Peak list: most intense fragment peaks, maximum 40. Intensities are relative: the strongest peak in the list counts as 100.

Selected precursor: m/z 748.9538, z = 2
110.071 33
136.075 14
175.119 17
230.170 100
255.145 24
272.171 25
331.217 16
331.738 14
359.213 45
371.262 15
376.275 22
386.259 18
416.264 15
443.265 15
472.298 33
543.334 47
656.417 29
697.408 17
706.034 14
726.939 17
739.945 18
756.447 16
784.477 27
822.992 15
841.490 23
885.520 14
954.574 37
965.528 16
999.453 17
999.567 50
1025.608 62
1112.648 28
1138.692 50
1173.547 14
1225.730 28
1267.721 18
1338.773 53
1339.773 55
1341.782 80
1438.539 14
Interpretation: (+229.16)-EIAIQTNLLPR (prob. 0.99)
Modifications: a TMT 6/10/11-plex tag on the N-terminus | Monoisotopic mass: 1495.8925 Da | Explained intensity: 58% | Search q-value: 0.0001 | Observed mass: 1495.893 Da | Stretches of unproven order: none
Peak assignments:
- y1, 175.119
- y2, 272.171
- y7, 841.490
- y8, 954.574
- y9, 1025.608
- y10, 1138.692
- b1, 359.213
- b2, 472.298
- b3, 543.334
- b4, 656.417
- b5, 784.477
- b6, 885.520
- b7, 999.567
- b8, 1112.648
- b9, 1225.730
- y2-NH3, 255.145
- a1, 331.217
- p-H2O^2, 739.945
- cleaved tag, 230.170

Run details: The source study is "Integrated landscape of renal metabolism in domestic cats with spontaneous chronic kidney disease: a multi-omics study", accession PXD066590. Organism of origin: Felis catus. Conditions of this sample: material: kidney medulla. Protein digestion was performed with trypsin. Acquisition was done on Orbitrap Fusion Lumos.